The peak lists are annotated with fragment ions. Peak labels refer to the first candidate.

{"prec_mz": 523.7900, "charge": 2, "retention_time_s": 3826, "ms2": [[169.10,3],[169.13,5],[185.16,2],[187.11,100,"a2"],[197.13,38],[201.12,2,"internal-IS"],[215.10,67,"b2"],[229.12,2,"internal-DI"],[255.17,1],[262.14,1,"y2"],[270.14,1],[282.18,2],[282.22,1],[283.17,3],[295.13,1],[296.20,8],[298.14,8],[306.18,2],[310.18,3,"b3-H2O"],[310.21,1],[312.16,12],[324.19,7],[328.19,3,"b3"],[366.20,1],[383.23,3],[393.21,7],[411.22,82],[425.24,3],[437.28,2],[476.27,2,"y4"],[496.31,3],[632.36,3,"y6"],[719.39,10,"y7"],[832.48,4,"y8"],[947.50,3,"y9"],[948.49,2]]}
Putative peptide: VDISGVTLDK (99%)
Calculated monoisotopic mass: 1045.5655 Da | Precursor mass error: -0.1 ppm | Bond coverage: 6 of 9 | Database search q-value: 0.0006

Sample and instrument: The sample comes from Arabidopsis thaliana. The sample: material: leaf; extract: anti-GFP immunoprecipitate, on-bead tryptic digest. The digesting enzyme was trypsin. Data were collected on LTQ Orbitrap.